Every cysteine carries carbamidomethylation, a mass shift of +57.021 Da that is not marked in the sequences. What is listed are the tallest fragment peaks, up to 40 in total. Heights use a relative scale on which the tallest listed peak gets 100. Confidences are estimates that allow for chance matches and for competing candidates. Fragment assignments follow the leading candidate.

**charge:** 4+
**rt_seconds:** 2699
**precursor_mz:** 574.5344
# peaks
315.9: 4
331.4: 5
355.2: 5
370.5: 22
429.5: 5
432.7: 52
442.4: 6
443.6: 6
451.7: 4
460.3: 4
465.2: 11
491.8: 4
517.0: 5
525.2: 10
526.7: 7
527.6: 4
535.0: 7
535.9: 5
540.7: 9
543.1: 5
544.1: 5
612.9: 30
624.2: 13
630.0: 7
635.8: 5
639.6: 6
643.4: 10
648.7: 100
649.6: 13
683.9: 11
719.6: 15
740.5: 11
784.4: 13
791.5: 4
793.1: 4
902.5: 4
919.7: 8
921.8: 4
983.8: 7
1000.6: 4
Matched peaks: [(648.7, "y13²⁺"), (432.7, "y13³⁺"), (683.9, "y14²⁺"), (719.6, "y15²⁺"), (784.4, "y16²⁺"), (612.9, "y19³⁺"), (460.3, "b5"), (465.2, "b10²⁺"), (1000.6, "b11"), (355.2, "b4-H2O"), (543.1, "b6-H2O")]
Top candidate: EGEGSTPAEAAPGAGPKPEEKTGK
ID confidence: 0.90
Other candidates: -
Formula: C96H155N27O38 | Calculated monoisotopic mass: 2294.1026 Da | Precursor mass error: +2.6 ppm | Share of listed intensity explained: 55% | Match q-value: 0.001 | Species: Bos taurus | Observed mass: 2294.108 Da | Order not fixed by the main ion series: E1-S5, T6-A8, P12-K24

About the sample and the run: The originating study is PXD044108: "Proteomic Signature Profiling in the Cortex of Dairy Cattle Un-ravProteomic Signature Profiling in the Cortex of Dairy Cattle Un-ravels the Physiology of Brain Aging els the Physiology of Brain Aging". Sample from Bos taurus. Conditions of this sample: material: brain cortex; health: healthy; treatment: adult (7-12 years). Protease used: trypsin. MS instrument: LTQ Orbitrap | fragmentation: CID. MS2 resolution: low (0.5 m/z tolerance).